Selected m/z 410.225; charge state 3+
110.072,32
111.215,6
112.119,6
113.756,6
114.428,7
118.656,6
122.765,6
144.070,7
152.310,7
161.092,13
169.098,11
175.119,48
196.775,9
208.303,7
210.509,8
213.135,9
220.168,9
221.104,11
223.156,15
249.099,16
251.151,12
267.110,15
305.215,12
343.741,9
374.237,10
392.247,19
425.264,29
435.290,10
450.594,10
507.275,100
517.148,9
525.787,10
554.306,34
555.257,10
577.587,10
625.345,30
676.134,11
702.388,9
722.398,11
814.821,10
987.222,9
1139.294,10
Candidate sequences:
1. [TMTpro]-SDPAEHLR - 99%
PTMs: a TMTpro tag on the N-terminus | Molecular formula: C46[13C]7H86N14[15N]2O17 | Monoisotopic mass: 1227.6532 Da | Explained intensity: 62% | Bonds covered: 6 of 7 | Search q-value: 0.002 | Source protein: Nucleotidyltransferase MB21D2 (Mb21d2, Q8C525) | Position in protein: 342-349 | Taxon: Mus musculus
Fragment ions: 507.28 b2, 175.12 y1, 554.31 y4, 110.07 imm. H, 625.35 y5, 425.26 y3, 392.25 b1, 249.10 internal EH-H2O, 223.16 internal HL-CO, 267.11 internal EH, 251.15 internal HL, 305.22 intact tag, 169.10 internal PA, 722.40 y6, 213.14 y3²⁺

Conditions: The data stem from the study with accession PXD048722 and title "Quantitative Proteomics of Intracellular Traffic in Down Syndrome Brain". Sample species: Mus musculus. Cleavage enzyme: trypsin. Source instrument: Orbitrap Fusion.